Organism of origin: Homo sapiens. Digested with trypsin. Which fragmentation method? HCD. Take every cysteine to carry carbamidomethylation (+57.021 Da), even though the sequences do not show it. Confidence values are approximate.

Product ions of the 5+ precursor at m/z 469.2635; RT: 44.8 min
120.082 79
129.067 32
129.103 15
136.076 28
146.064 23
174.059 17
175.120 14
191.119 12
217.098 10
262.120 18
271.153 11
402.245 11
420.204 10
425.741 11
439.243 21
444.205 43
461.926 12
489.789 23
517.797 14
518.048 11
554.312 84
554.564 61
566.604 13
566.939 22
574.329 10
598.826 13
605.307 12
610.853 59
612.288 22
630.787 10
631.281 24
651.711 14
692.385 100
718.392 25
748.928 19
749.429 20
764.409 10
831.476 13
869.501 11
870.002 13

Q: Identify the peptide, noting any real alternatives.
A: GAFNSKQLLYLEKYRPKMR
Reliability: 99%

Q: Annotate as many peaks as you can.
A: 120.082 immonium F, 129.067 b2, 136.076 immonium Y, 175.120 y1, 262.120 int(FN), 425.741 y6^2, 461.926 y10^3, 489.789 y7^2, 554.312 y8^2, 605.307 b6, 610.853 y9^2, 651.711 y15^3, 692.385 y10^2, 748.928 y11^2, 749.429 y11^2 isotope, 869.501 y13^2, 870.002 y13^2 isotope

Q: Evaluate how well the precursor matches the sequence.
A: Theoretical m/z 469.2619; mass error +3.5 ppm.

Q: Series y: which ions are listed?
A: y1, y6, y7, y8, y9, y10, y11, y13 and y15.

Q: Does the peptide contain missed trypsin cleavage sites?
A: No cut occurred after K6, K13 and K17, so the count is 3.

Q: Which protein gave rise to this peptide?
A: Protein tyrosine phosphatase type IVA 1 (PTP4A1, Q93096), residues 139 to 157; number of other genes with the same peptide: 1.